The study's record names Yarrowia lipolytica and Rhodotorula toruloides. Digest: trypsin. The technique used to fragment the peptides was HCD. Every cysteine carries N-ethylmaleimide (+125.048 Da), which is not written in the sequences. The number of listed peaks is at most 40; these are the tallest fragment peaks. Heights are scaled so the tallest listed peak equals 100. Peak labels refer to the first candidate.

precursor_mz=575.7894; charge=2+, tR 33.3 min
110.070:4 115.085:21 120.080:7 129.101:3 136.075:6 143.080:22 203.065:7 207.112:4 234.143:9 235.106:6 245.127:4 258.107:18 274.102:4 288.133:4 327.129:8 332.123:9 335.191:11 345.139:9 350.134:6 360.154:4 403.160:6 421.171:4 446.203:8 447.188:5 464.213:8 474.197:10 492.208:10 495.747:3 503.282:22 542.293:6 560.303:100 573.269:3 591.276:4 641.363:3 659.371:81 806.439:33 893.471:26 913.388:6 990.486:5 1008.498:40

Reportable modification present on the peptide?
No modification to report.

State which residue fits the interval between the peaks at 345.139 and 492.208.
The observed gap, 147.069, agrees with the residue mass of phenylalanine (F), 147.068.

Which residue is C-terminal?
K = lysine.

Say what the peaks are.
234.143 y2 +SK, 335.191 y3 +T, 503.282 y5 +PA, 560.303 y6 +G, 659.371 y7 +V, 806.439 y8 +F, 893.471 y9 +S, 1008.498 y10 +D, 143.080 b2 +AA, 258.107 b3 +D, 345.139 b4 +S, 492.208 b5 +F, 591.276 b6 +V, 129.101 y1-H2O, 542.293 y6-H2O, 641.363 y7-H2O, 990.486 y10-H2O, 495.747 y10-H2O^2, 327.129 b4-H2O, 474.197 b5-H2O, 573.269 b6-H2O, 115.085 a2, 464.213 a5, 203.065 internal DS, 207.112 internal SF-CO, 235.106 internal SF, 274.102 internal ADS, 332.123 internal DSF-H2O, 350.134 internal DSF, 421.171 internal ADSF, 120.080 imm(F)

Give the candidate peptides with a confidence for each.
AADSFVGPATSK (99%)